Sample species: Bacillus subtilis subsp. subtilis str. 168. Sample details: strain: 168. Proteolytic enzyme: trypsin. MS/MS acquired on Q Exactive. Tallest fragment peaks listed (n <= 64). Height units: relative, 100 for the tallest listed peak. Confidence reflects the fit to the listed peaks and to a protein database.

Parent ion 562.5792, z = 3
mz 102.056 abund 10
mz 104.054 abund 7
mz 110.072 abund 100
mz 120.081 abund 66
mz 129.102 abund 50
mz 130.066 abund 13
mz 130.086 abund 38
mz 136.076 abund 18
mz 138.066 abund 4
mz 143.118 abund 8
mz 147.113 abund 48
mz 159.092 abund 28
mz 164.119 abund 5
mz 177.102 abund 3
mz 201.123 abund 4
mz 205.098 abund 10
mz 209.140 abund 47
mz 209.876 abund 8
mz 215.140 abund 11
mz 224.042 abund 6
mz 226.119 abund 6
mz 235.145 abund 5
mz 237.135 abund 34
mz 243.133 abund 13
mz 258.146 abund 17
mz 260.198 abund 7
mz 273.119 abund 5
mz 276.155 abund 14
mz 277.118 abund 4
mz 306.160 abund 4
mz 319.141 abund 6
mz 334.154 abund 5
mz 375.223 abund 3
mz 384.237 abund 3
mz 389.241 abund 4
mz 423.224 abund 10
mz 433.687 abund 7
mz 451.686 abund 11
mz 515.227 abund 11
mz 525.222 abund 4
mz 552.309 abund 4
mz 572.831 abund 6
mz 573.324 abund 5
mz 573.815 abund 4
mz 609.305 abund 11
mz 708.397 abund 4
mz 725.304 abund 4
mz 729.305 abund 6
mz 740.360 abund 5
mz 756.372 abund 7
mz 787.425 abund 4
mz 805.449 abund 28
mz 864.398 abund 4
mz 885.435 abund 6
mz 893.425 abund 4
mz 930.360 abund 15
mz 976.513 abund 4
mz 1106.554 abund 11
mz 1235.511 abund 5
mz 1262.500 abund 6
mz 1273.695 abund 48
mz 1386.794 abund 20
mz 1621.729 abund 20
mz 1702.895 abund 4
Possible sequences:
1. HVYDM[Oxidation]MHFWFEK	about even
2. HVYDMM[Oxidation]HFWFEK	about even
Observed mass: 1684.716 Da
Identified fragments, assuming the first: 102.056 (immonium E) | 104.054 (immonium M) | 110.072 (immonium H) | 120.081 (immonium F) | 129.102 (y1-H2O) | 130.066 (y2-NH3(2+)) | 130.086 (y1-NH3) | 136.076 (immonium Y) | 147.113 (y1) | 159.092 (immonium W) | 209.140 (a2) | 237.135 (b2) | 258.146 (y2-H2O) | 276.155 (y2) | 277.118 (internal FE) | 306.160 (internal FW-CO) | 334.154 (internal FW) | 423.224 (y3) | 515.227 (b4) | 609.305 (y4) | 725.304 (y10(2+)) | 729.305 (b6-CH4SO) | 756.372 (y5) | 893.425 (y6) | 930.360 (b7)